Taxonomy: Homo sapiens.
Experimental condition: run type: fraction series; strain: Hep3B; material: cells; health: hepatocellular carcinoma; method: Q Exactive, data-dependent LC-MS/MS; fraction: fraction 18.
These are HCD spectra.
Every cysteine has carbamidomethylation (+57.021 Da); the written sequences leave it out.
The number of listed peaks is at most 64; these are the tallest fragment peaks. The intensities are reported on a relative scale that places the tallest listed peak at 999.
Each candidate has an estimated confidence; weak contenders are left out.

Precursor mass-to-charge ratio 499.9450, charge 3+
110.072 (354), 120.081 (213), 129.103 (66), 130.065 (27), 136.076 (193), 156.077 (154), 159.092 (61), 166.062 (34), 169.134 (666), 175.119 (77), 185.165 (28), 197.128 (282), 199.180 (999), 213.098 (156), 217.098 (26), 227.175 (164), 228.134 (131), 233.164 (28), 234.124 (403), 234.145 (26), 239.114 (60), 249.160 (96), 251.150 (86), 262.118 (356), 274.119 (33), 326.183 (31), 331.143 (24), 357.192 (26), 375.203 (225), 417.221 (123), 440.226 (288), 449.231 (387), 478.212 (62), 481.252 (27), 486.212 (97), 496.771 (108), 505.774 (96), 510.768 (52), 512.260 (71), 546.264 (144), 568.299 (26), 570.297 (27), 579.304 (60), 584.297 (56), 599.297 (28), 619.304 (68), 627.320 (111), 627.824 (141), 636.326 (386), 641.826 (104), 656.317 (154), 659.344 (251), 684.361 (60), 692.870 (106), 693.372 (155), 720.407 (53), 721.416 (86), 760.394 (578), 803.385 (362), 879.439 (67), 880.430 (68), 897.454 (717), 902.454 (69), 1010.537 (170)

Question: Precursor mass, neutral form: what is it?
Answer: In daltons, 1496.813, from (m/z − 1.00728) × 3.

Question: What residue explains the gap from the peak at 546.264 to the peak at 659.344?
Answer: Taking the difference yields 113.080, in agreement with leucine or isoleucine (L/I), residue mass 113.084.

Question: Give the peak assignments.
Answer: imm(H) at 110.072 | imm(F) at 120.081 | y1 at 175.119 | a2 at 199.180 | b2 at 227.175 | int(IN) at 228.134 | int(NF-CO) at 234.124 | int(HT) at 239.114 | int(IH) at 251.150 | int(NF) at 262.118 | int(INF) at 375.203 | y3 at 417.221 | y7-H2O++ at 440.226 | y7++ at 449.231 | y8-H2O++ at 496.771 | y8++ at 505.774 | int(NFIH) at 512.260 | y4 at 546.264 | y9-H2O++ at 570.297 | y9++ at 579.304 | y10-H2O++ at 627.320 | y10-H2O++ M+1 at 627.824 | y10++ at 636.326 | y5 at 659.344 | y11-NH3++ at 684.361 | y11++ at 692.870 | y11++ M+1 at 693.372 | y6 at 760.394 | y7-H2O at 879.439 | y7-NH3 at 880.430 | y7 at 897.454 | y8 at 1010.537

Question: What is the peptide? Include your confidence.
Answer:
#1 LINFIHTLENQR | 99%

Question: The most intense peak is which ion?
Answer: The signal at m/z 199.180 is annotated a2: the first 2 residues (LI), charge 1+, minus CO.

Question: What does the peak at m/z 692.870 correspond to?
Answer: What appears at m/z 692.870 is y11++, namely the last 11 residues (INFIHTLENQR), charge 2+.